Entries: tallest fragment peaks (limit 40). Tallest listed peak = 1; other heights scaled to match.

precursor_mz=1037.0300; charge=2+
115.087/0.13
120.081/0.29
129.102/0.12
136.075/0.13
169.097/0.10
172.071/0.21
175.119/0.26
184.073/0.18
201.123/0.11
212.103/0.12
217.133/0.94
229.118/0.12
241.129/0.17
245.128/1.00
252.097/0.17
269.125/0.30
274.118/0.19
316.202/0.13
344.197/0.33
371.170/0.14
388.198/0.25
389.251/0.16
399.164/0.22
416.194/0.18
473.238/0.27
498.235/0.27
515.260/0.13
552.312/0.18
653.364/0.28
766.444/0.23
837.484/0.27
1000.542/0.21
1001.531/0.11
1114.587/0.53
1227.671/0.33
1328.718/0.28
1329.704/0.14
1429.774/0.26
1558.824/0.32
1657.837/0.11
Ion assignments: 175.119 = y1+ +R; 389.251 = y3+ +IT; 552.312 = y4+ +Y; 653.364 = y5+ +T; 766.444 = y6+ +L; 837.484 = y7+ +A; 1000.542 = y8+ +Y; 1114.587 = y9+ +N; 1227.671 = y10+ +L; 1328.718 = y11+ +T; 1429.774 = y12+ +T; 1558.824 = y13+ +E; 172.071 = b2+ +GN; 269.125 = b3+ +P; 416.194 = b4+ +F; 515.260 = b5+ +V; 252.097 = b3-NH3+; 399.164 = b4-NH3+; 498.235 = b5-NH3+; 241.129 = a3+; 388.198 = a4+; 201.123 = internal-VE-CO; 212.103 = internal-NP; 217.133 = internal-PF-CO; 229.118 = internal-VE; 245.128 = internal-PF; 344.197 = internal-PFV; 473.238 = internal-PFVE; 120.081 = imm. F; 136.075 = imm. Y
Peptide matches: {"GNPFVETTLNYALTYITR": 0.99}
Formula: C95H145N23O29; Share of listed intensity explained: 86%; Backbone bonds with an ion: 15 of 17; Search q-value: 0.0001; Protein: Phosphomevalonate kinase (NCU08671, Q7S8W4); Protein positions: 93-110; Order taken from the database: G1-N2, I16-T17

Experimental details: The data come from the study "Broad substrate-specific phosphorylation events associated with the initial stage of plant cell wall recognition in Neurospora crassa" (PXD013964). Sampled organism(s): Neurospora crassa. Sample conditions: strain: FGSC 2489; genotype: wild type; medium: Vogel's salts, pre-grown on 2% sucrose; treatment: glucomannodextrins; dose: 2 mM; time: 2 minute. The digest was prepared with trypsin. The experiment used Q Exactive as its mass spectrometer.